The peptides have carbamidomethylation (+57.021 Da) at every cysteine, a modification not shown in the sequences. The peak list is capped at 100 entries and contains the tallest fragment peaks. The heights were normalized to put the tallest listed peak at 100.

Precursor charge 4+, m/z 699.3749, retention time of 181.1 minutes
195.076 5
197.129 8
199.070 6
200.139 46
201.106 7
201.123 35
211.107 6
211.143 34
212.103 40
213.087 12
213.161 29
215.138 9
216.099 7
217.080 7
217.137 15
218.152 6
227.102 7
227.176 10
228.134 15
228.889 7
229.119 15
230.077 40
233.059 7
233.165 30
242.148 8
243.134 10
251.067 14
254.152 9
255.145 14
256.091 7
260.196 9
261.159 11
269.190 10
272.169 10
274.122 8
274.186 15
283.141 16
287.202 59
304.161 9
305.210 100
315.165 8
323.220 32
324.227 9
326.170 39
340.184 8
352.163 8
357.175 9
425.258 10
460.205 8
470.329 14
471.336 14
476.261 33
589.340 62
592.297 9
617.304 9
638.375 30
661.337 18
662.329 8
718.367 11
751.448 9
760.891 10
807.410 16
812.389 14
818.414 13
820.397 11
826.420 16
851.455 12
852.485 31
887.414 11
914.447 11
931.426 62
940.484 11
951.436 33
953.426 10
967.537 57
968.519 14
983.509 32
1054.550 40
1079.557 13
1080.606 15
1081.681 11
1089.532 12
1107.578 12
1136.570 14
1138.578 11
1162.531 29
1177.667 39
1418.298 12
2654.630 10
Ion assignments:
425.258 y3+
638.375 y5+
751.448 y6+
967.537 y8+
1080.606 y9+
1177.667 y10+
589.340 y10++
227.102 b2+
254.152 y4-NH3++
617.304 b6-H2O+
931.426 b9-H2O+
Sequences that fit:
  EPAIHSEGQWVTLPAPLDTINVHLR isolated at M+1: 90%
Molecular formula: C126H197N35O37
Theoretical neutral mass: 2792.4610 Da
Share of listed intensity explained: 19%
From protein: Lysosomal alpha-glucosidase (GAA, P10253)
Protein positions: 795-819
Measured neutral mass: 2793.470 Da (M+1 peak)

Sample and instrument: Material from Homo sapiens was analysed. Experimental condition: material: colon mucosa biopsy; clinical group: rheumatoid arthritis, gastrointestinal healthy; method: label-free LC-MS/MS, Q Exactive Plus, positive DDA. Protein digestion was performed with trypsin. The experiment used HCD for fragmentation.